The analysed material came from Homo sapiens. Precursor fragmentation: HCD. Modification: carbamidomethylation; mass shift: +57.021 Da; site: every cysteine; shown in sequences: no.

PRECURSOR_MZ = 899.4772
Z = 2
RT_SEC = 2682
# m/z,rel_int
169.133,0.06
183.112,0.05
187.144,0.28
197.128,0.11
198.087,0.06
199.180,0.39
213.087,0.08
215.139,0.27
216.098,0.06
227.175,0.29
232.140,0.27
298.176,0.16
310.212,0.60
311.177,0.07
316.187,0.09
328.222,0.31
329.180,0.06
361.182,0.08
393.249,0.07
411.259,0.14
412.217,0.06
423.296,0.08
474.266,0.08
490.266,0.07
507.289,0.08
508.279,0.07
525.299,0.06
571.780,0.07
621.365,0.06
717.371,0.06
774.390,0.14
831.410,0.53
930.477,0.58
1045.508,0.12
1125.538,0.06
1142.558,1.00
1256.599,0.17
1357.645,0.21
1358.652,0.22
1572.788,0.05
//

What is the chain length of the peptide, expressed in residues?
Residues: 17.

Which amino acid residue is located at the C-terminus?
R, arginine.

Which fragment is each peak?
232.140 y2, 361.182 y3, 474.266 y4, 717.371 y6, 774.390 y7, 831.410 y8, 930.477 y9, 1045.508 y10, 1142.558 y11, 571.780 y11++, 1256.599 y12, 1357.645 y13, 227.175 b2, 328.222 b3, 1125.538 y11-NH3, 310.212 b3-H2O, 423.296 b4-H2O, 199.180 a2, 187.144 internal IT-CO, 197.128 internal IT-H2O, 198.087 internal TN-H2O, 213.087 internal PD, 215.139 internal IT, 216.098 internal TN, 298.176 internal TIT-H2O, 316.187 internal TIT, 329.180 internal ITN, 1358.652 y13 iso1

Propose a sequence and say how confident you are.
IITITNPDVGGGWLEGR
Probability correct: 99%

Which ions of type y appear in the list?
y2, y3, y4, y6, y7, y8, y9, y10, y11, y12 and y13.

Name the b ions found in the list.
b2 and b3.